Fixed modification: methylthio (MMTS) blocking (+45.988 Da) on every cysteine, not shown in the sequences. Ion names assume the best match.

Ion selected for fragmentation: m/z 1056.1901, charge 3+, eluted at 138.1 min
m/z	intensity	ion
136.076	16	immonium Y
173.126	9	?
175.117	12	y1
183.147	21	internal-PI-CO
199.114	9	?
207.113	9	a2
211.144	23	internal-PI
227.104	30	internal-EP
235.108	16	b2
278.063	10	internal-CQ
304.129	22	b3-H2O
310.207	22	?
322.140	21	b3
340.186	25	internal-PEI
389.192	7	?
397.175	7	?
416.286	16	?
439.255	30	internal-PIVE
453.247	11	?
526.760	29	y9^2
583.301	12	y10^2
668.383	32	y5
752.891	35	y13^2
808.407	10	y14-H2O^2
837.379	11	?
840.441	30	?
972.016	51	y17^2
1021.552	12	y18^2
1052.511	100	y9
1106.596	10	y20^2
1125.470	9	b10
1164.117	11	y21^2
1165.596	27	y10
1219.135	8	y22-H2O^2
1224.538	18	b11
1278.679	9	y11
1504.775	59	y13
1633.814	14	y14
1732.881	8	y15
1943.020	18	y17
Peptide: YASICQQN[Deamidated]GIVPIVEPEILPDGDHDLKR (confidence 0.98)
PTMs: deamidation on N8
Calculated mass: 3165.5475 Da
Mass error: +0.3 ppm
Matched intensity: 85%
Bonds covered: 14 of 27
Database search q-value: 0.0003
Measured neutral mass: 3165.548 Da
Order taken from the database: Y1-A2, I4-Q7, G9-I10, P12-I13, P16-E17, P20-D23, H24-K27

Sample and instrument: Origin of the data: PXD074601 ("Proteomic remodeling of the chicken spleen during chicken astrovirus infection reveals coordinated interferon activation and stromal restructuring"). Species of origin: Gallus gallus. The sample: strain: specific-pathogen-free White Leghorn; material: spleen; time: 4 days post-infection. The digesting enzyme was trypsin. The spectra were recorded on Q Exactive.